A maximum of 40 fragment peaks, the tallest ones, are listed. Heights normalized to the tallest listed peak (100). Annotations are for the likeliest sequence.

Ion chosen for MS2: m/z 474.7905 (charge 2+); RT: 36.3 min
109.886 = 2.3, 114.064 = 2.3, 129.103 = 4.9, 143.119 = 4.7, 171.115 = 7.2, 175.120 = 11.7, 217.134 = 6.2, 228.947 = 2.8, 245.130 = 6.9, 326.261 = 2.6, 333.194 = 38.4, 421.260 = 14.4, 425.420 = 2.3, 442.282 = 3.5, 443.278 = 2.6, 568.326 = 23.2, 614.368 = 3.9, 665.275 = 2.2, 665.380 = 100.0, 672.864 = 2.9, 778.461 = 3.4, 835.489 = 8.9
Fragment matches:
175.120,y1
421.260,y3
568.326,y4
665.380,y5
333.194,y5^2
778.461,y6
835.489,y7
171.115,b2
143.119,a2
217.134,int(PF-CO)
245.130,int(PF)
Plausible peptides:
1. LGIPFVFR	confident, 99%
PTMs: none | Explained intensity: 87% | Bond coverage: 6 of 7 | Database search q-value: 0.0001 | Protein match: HAD phosphatase, IIIA (DEACI_1528, A0A8S0Y345) | Position in protein: 83-90 | Organism: Acididesulfobacillus acetoxydans | Order not shown by the fragments: V6-F7

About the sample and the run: The sample was obtained from Acididesulfobacillus acetoxydans. Sample details: strain: DSM 29876; material: cells; medium: anoxic basal medium with glycerol and yeast extract; time: mid-exponential phase; treatment: nitrate as electron acceptor (20 mM nitrate). Cleaved with trypsin. Peptides were fragmented with HCD and the spectra were recorded on Orbitrap Exploris 480.